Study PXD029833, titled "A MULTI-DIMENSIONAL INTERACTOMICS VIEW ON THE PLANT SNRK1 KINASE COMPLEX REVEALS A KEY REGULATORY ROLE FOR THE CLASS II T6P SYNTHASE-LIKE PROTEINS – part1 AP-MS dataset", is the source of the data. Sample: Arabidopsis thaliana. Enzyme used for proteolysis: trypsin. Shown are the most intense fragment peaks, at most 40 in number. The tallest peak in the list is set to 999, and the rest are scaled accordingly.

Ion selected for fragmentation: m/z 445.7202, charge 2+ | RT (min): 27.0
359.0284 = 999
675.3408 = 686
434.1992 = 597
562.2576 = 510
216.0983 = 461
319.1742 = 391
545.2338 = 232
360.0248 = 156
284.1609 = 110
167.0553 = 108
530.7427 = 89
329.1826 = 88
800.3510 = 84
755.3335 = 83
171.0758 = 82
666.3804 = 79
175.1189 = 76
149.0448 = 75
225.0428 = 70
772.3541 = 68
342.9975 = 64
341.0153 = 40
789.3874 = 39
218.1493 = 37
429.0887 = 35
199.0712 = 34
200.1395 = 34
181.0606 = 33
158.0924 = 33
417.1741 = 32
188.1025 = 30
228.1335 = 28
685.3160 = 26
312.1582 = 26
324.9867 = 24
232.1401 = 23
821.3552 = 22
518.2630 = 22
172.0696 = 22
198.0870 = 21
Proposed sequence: TNLQDSGR [99%]
Mods: none
Precursor mass error: +0.5 ppm
Matched intensity: 60%
Observed mass: 889.426 Da
Peak assignments: 175.1189 y1, 232.1401 y2, 319.1742 y3, 434.1992 y4, 562.2576 y5, 675.3408 y6, 789.3874 y7, 216.0983 b2, 329.1826 b3, 158.0924 y1-NH3, 417.1741 y4-NH3, 545.2338 y5-NH3, 772.3541 y7-NH3, 198.0870 b2-H2O, 199.0712 b2-NH3, 312.1582 b3-NH3, 188.1025 a2, 200.1395 internal NL-CO, 228.1335 internal NL